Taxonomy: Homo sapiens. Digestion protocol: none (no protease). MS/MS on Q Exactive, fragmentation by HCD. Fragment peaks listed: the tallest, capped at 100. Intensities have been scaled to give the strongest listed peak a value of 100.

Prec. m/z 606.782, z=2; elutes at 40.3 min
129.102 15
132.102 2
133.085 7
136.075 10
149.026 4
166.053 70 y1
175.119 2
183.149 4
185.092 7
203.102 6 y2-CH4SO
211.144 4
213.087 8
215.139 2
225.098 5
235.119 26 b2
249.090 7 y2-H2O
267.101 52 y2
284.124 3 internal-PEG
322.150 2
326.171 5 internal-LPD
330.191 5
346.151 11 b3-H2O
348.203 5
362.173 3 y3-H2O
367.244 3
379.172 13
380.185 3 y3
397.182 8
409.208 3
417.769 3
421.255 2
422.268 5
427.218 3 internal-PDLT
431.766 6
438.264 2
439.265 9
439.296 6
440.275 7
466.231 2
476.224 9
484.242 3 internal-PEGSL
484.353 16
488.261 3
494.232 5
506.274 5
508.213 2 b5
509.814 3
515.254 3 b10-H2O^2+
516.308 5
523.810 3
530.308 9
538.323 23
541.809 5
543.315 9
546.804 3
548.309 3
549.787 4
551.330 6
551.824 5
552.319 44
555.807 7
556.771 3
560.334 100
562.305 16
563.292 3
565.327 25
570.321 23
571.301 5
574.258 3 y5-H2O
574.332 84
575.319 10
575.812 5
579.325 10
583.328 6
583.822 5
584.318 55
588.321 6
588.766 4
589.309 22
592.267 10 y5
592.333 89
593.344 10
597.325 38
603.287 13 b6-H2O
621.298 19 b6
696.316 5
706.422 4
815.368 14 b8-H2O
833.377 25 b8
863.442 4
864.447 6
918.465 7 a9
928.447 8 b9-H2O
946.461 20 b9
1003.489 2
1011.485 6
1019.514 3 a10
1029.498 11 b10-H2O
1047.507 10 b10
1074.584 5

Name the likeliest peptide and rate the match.
* HPEGSLPDLTM(+15.99) (confidence 99%)

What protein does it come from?
Piezo-type mechanosensitive ion channel component 2 (PIEZO2, Q9H5I5), residues 834 to 844.

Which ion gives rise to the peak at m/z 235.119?
m/z 235.119: b2, the first 2 residues (HP), charge 1+.

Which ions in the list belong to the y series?
y1, y2, y3 and y5.

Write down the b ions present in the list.
b2, b5, b6, b8, b9 and b10.